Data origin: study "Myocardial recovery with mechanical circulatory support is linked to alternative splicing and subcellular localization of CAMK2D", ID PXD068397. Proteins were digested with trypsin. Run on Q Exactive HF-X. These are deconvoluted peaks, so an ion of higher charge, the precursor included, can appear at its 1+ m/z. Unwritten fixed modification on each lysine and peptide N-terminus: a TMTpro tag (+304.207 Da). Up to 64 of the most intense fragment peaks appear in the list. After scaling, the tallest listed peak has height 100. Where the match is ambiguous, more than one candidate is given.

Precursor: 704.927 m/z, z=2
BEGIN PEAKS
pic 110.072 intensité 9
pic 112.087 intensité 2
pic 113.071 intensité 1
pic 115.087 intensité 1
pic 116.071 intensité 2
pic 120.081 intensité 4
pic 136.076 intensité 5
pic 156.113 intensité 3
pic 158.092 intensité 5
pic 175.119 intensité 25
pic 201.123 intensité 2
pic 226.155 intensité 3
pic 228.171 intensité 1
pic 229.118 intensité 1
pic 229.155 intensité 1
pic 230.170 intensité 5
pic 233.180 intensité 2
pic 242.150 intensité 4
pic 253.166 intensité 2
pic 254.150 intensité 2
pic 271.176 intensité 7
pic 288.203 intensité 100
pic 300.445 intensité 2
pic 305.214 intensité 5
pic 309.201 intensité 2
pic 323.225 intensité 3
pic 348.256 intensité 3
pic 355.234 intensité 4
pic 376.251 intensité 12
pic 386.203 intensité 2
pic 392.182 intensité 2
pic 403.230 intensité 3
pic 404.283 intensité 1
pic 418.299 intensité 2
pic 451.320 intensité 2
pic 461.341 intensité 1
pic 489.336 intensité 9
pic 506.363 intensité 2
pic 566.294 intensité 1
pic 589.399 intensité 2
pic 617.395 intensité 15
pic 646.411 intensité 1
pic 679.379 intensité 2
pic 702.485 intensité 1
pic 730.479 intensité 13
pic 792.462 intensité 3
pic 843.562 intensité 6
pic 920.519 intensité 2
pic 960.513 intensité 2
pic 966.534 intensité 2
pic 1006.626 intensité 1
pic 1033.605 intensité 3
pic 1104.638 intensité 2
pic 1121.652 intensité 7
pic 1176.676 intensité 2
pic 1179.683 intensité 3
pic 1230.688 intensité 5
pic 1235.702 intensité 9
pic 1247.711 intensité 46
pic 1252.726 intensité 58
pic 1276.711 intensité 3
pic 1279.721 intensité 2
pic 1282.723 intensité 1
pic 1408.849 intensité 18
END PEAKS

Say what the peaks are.
immonium R-NH3 at 112.087, immonium Y at 136.076, y1-NH3 at 158.092, y1 at 175.119, internal DL-CO at 201.123, internal DL at 229.118, internal LQ at 242.150, y2-NH3 at 271.176, y2 at 288.203, tag ion at 305.214, a1 at 348.256, internal LQL at 355.234, b1 at 376.251, y3-NH3 at 386.203, internal LYD at 392.182, y3 at 403.230, a2 at 461.341, b2 at 489.336, y4 at 566.294, a3 at 589.399, b3 at 617.395, y5 at 679.379, a4 at 702.485, b4 at 730.479, y6 at 792.462, b5 at 843.562, y7 at 920.519, b6 at 1006.626, y8 at 1033.605, b7 at 1121.652, prec at 1408.849

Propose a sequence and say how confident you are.
ALQLLYDLR
Confidence: 99%

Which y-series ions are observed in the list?
y1, y2, y3, y4, y5, y6, y7 and y8.

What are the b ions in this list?
b1, b2, b3, b4, b5, b6 and b7.